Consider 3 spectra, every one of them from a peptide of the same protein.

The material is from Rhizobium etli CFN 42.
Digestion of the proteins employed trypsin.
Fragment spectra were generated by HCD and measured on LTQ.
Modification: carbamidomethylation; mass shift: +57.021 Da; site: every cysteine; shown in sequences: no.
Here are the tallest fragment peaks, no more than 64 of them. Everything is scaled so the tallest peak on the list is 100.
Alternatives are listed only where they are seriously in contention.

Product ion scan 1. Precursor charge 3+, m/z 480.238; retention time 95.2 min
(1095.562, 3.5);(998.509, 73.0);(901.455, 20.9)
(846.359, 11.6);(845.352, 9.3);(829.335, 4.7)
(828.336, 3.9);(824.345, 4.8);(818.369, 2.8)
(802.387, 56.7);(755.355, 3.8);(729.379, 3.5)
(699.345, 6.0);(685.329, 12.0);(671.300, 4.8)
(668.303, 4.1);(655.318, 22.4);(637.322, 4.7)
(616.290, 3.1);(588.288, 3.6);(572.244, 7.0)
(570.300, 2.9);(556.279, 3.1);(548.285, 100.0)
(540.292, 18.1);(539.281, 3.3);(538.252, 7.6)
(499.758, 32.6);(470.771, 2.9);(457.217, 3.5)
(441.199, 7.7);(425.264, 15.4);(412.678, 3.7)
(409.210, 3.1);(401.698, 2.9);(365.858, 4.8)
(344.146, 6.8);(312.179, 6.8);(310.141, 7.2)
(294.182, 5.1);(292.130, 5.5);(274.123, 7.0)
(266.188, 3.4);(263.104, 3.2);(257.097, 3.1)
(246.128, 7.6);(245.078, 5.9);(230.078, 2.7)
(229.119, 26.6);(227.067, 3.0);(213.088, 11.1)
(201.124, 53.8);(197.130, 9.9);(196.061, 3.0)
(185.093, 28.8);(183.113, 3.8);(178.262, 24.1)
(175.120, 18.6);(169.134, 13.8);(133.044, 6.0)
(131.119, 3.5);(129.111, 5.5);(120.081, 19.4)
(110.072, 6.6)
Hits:
#1 VEDPPVFDDLHR - very strong
Assignments: 175.12 [y1], 312.18 [y2], 425.26 [y3], 540.29 [y4], 655.32 [y5], 802.39 [y6], 401.70 [y6²⁺], 901.46 [y7], 998.51 [y8], 499.76 [y8²⁺], 1095.56 [y9], 548.29 [y9²⁺], 365.86 [y9³⁺], 229.12 [b2], 344.15 [b3], 441.20 [b4], 538.25 [b5], 637.32 [b6], 539.28 [y9-H2O²⁺], 201.12 [a2], 169.13 [internal PV-CO], 185.09 [internal DP-CO], 197.13 [internal PV], 213.09 [internal DP], 227.07 [internal ED-H2O], 245.08 [internal ED], 263.10 [internal FD], 294.18 [internal PPV], 310.14 [internal DPP], 409.21 [internal DPPV], 556.28 [internal PPVFD], 110.07 [immonium H], 120.08 [immonium F]

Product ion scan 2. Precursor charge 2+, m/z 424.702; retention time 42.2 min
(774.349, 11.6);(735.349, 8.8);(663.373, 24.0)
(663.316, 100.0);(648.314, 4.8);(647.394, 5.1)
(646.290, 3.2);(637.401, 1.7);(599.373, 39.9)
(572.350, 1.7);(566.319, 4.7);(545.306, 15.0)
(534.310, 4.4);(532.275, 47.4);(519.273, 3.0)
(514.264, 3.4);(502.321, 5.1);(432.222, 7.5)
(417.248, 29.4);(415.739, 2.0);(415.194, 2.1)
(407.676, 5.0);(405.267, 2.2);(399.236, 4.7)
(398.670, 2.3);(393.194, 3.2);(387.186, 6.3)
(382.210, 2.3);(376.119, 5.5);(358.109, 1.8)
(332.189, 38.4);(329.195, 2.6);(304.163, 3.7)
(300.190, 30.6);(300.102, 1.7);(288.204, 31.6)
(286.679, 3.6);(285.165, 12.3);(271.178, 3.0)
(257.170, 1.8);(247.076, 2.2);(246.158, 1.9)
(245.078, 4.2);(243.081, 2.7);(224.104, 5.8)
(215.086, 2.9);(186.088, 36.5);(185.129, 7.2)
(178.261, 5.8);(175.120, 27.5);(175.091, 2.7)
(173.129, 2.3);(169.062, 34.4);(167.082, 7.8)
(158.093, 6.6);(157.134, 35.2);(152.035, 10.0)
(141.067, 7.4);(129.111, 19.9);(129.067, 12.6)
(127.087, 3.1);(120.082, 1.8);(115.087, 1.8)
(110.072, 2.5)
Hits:
#1 GQMDELR - very strong
Assignments: 175.12 [y1], 288.20 [y2], 417.25 [y3], 532.28 [y4], 663.32 [y5], 186.09 [b2], 271.18 [y2-NH3], 399.24 [y3-H2O], 514.26 [y4-H2O], 646.29 [y5-NH3], 774.35 [y6-NH3], 387.19 [y6-H2O²⁺], 169.06 [b2-NH3], 300.10 [b3-NH3], 158.09 [a2], 245.08 [internal DE], 247.08 [internal MD], 358.11 [internal MDE-H2O], 376.12 [internal MDE]

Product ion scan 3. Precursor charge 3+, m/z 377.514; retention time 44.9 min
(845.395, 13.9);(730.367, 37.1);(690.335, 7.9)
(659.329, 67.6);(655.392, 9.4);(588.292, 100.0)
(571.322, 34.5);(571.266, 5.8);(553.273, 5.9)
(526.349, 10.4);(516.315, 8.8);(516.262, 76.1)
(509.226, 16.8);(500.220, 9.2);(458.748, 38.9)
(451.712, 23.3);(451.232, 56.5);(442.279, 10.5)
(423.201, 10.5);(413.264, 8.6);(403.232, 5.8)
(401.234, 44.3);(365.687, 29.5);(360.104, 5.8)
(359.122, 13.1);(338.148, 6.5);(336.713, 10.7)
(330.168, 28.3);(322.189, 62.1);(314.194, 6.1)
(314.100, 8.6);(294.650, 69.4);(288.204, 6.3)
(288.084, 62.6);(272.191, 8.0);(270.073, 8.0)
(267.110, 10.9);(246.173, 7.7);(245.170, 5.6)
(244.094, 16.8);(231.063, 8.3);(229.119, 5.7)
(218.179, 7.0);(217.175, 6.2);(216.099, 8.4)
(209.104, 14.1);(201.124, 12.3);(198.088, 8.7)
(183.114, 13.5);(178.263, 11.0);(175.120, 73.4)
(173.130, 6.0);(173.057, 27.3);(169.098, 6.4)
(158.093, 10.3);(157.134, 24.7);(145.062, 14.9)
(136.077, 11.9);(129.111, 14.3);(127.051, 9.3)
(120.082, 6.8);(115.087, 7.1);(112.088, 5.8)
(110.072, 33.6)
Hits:
#1 IDGDAAHEFR - very strong
Assignments: 175.12 [y1], 322.19 [y2], 451.23 [y3], 588.29 [y4], 294.65 [y4²⁺], 659.33 [y5], 330.17 [y5²⁺], 730.37 [y6], 365.69 [y6²⁺], 845.40 [y7], 423.20 [y7²⁺], 451.71 [y8²⁺], 509.23 [y9²⁺], 229.12 [b2], 158.09 [y1-NH3], 571.27 [y4-NH3], 500.22 [y9-H2O²⁺], 201.12 [a2], 145.06 [internal DG-CO], 173.06 [internal DG], 209.10 [internal AH], 244.09 [internal GDA], 267.11 [internal HE], 288.08 [internal DGD], 338.15 [internal AHE], 359.12 [internal DGDA], 110.07 [immonium H], 112.09 [immonium R-NH3], 120.08 [immonium F]

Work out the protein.
Maltooligosyl trehalose synthase protein (RHE_PE00008, Q2K002).

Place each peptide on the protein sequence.
VEDPPVFDDLHR (264-275), IDGDAAHEFR (472-481), GQMDELR (617-623).

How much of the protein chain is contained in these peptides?
Of the 867 residues in the protein, the peptides cover 29, or 3%.